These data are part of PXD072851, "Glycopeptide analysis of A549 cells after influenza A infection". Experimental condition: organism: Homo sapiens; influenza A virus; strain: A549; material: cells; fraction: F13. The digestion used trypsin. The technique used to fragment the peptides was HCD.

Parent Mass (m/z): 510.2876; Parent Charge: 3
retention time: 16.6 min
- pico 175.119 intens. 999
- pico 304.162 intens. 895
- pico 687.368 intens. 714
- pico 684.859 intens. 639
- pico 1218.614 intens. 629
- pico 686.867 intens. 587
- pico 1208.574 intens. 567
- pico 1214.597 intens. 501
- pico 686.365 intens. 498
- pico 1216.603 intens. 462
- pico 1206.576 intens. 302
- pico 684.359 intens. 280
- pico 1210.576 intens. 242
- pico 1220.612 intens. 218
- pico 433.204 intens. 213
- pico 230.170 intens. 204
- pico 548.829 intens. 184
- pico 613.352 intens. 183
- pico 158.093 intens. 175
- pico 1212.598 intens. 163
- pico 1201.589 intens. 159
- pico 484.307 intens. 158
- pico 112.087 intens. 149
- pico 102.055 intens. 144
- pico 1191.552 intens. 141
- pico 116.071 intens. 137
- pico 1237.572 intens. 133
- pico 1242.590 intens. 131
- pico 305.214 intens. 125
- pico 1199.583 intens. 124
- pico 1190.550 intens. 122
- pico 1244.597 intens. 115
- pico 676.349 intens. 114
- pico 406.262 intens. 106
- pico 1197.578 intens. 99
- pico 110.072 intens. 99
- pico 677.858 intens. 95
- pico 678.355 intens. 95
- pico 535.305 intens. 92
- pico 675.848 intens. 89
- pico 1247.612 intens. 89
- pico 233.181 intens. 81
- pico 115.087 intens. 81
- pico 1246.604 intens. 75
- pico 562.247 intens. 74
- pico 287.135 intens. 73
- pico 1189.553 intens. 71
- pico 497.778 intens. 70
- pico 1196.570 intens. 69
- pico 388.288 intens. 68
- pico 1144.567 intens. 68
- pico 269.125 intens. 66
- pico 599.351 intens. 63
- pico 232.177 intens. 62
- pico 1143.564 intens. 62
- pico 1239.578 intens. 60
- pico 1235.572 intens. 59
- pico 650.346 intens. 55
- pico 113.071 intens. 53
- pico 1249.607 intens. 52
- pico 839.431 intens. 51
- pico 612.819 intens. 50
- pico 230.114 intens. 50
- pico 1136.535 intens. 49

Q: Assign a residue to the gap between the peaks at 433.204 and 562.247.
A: Taking the difference yields 129.043, in agreement with glutamate (E), residue mass 129.043.

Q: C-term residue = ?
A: Arginine, R.

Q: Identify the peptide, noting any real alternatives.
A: (+304.21)-TEK(+304.21)EEER, secure

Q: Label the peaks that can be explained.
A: 102.055 is E immonium, 112.087 is R-NH3 immonium, 158.093 is y1-NH3, 175.119 is y1, 287.135 is y2-NH3, 304.162 is y2, 305.214 is tag ion, 406.262 is b1, 433.204 is y3, 484.307 is b3++, 497.778 is y5++, 535.305 is b2, 548.829 is b4++, 562.247 is y4, 613.352 is b5++

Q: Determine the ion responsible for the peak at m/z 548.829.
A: m/z 548.829 is b4++: the first 4 residues (TEKE), charge 2+.

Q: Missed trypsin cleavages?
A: 1 found, after K3.

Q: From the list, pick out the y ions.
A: y1, y2, y3, y4 and y5.

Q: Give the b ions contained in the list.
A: b1, b2, b3, b4 and b5.